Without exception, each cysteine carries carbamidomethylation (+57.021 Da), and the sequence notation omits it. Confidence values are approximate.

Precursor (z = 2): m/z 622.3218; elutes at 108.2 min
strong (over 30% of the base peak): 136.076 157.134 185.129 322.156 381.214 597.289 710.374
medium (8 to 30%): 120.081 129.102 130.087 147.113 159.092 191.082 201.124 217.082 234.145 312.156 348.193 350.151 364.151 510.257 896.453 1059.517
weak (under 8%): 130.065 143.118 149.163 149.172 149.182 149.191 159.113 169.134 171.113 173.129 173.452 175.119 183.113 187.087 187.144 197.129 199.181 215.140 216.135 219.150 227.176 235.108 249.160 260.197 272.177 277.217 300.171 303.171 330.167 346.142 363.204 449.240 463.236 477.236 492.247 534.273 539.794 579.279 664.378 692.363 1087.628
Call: AIYWLSEFSK
Posterior probability: 99%
Modifications: none | Share of listed intensity explained: 83% | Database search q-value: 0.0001 | Protein's organism: Fusobacterium nucleatum | Residues the ladder does not order: A1-I2
Labelled peaks: F immonium 120.081; y1-H2O 129.102; y1-NH3 130.087; Y immonium 136.076; y1 147.113; a2 157.134; W immonium 159.092; int LS-CO 173.129; int LS-H2O 183.113; b2 185.129; int LS 201.124; y2-H2O 216.135; int SE 217.082; y2 234.145; int FS 235.108; int WL-CO 272.177; int WL 300.171; int LSE-H2O 312.156; int YW-CO 322.156; int LSE 330.167; int SEF-H2O 346.142; b3 348.193; int YW 350.151; y3-H2O 363.204; int SEF 364.151; y3 381.214; int IYW 463.236; int LSEF 477.236; y4-H2O 492.247; y4 510.257; b4 534.273; y5-H2O 579.279; y5 597.289; y6-H2O 692.363; y6 710.374; y7 896.453; y8 1059.517

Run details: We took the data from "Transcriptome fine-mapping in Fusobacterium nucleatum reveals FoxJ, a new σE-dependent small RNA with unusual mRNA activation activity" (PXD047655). Species sampled: Fusobacterium nucleatum subsp. nucleatum ATCC 23726. Digestion: trypsin. The instrument in this experiment was Orbitrap Fusion; ions were fragmented by HCD.